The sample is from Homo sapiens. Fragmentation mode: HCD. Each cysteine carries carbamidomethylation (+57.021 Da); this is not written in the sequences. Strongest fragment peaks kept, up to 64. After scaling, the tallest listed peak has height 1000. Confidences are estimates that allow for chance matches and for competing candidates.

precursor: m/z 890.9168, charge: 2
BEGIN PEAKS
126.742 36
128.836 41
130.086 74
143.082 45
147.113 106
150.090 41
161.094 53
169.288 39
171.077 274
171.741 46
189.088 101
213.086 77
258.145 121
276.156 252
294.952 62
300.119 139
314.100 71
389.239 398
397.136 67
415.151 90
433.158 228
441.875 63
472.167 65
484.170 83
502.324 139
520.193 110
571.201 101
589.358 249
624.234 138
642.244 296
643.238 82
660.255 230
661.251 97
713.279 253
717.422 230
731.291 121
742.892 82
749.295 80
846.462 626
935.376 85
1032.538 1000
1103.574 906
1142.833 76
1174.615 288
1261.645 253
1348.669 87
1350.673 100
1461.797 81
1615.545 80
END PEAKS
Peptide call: STEDSSAAWEQSLLEK (confident, 99%)
Modified residues: none | Formula: C75H117N19O31 | Calculated monoisotopic mass: 1779.8163 Da | Error: +1.5 ppm | Share of listed intensity explained: 75% | Bond coverage: 13 of 15 | Observed mass: 1779.819 Da | Residues whose order the peaks leave open: S1-T2, E3-D4
What each peak is:
BEGIN PEAKS
126.742 36 ?
128.836 41 ?
130.086 74 y(1)-NH3
143.082 45 int. AA
147.113 106 y(1)
150.090 41 ?
161.094 53 a(2)
169.288 39 ?
171.077 274 b(2)-H2O
171.741 46 ?
189.088 101 b(2)
213.086 77 ?
258.145 121 y(2)-H2O
276.156 252 y(2)
294.952 62 ?
300.119 139 b(3)-H2O
314.100 71 ?
389.239 398 y(3)
397.136 67 ?
415.151 90 b(4)-H2O
433.158 228 b(4)
441.875 63 ?
472.167 65 ?
484.170 83 ?
502.324 139 y(4)
520.193 110 b(5)
571.201 101 ?
589.358 249 y(5)
624.234 138 ?
642.244 296 ?
643.238 82 ?
660.255 230 b(7)-H2O
661.251 97 ?
713.279 253 ?
717.422 230 y(6)
731.291 121 b(8)-H2O
742.892 82 ?
749.295 80 b(8)
846.462 626 y(7)
935.376 85 b(9)
1032.538 1000 y(8)
1103.574 906 y(9)
1142.833 76 ?
1174.615 288 y(10)
1261.645 253 y(11)
1348.669 87 y(12)
1350.673 100 ?
1461.797 81 ?
1615.545 80 ?
END PEAKS